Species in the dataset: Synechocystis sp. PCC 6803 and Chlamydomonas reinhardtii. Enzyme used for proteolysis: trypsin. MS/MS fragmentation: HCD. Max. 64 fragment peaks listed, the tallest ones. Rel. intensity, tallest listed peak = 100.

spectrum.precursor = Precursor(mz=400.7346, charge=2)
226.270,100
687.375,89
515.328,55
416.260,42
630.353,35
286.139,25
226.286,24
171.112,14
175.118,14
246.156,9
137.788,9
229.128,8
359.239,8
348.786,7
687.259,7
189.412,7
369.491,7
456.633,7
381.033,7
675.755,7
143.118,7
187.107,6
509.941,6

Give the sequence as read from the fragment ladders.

With a charge of 2+, the precursor at m/z 400.7346 amounts to 799.455 Da as a neutral molecule.

y ions, from the C-terminus, starting at water plus a proton (19.018):
y1 175.118: +156.100 = R
y2 246.156: +71.038 = A
y3 359.239: +113.083 = L/I
y4 416.260: +57.021 = G
y5 515.328: +99.068 = V
y6 630.353: +115.025 = D
y7 687.375: +57.022 = G
Step from the final y ion to the whole peptide (MH+): 113.09 = L/I

b series, read from the N-terminus, starting from a proton (1.007):
b2 171.112: +170.105 = a gap, perhaps A + V, or G + L/I
b3 286.139: +115.027 = D

Match = LGDVGLAR, mass (calc.) = 799.455 Da. These steps cannot tell L from I.

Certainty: 99%
Explained peaks: a2 (143.118); b2 (171.112); y1 (175.118); y2-NH3 (229.128); y2 (246.156); b3 (286.139); y3 (359.239); y4 (416.260); y5 (515.328); y6 (630.353); y7 (687.375)